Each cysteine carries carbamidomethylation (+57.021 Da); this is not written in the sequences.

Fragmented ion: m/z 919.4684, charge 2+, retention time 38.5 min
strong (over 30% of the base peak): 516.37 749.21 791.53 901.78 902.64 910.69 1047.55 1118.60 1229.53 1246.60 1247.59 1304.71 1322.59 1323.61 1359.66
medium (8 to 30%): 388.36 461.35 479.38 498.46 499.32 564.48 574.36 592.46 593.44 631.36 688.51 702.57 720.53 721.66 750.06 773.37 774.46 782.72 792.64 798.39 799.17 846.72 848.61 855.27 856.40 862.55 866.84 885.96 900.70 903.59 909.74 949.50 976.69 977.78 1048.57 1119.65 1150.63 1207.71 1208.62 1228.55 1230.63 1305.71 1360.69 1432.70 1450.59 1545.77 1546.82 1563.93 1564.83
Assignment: NVYTLEIRN[Deamidated]AAVSDSGK (prob. 85%)
Mods: deamidation on N9
Elemental formula: C78H128N22O29
Calculated mass: 1836.9218 Da
Mass error: +0.3 ppm
Bonds covered: 5 of 16
Source protein: Titin (Ttn, A2ASS6)
Position in protein: 34976-34992
Precursor neutral mass: 1836.922 Da
Order not shown by the fragments: V2-L5, I7-A11, V12-S13, D14-K17
Assigned peaks: {"b4-17": 461.35, "b5-17 or y6-18": 574.36, "y6": 592.46, "y6 13C": 593.44, "b6": 720.53, "b6 13C": 721.66, "y16^2+": 862.55, "p-18^2+": 910.69, "y11": 1118.60, "y11 13C": 1119.65, "b11-18": 1228.55, "b11": 1246.60, "y12": 1247.59, "b13": 1432.70}

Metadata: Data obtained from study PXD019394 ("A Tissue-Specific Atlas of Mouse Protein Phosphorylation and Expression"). Taxonomy: Mus musculus. Sample conditions: run type: fraction series; material: brain; extract: whole proteome, in-gel tryptic digest; fraction: 8. Protease used: trypsin. MS/MS on LTQ Orbitrap, fragmentation by CID. Low-resolution MS/MS; allow 0.5 m/z on fragment masses.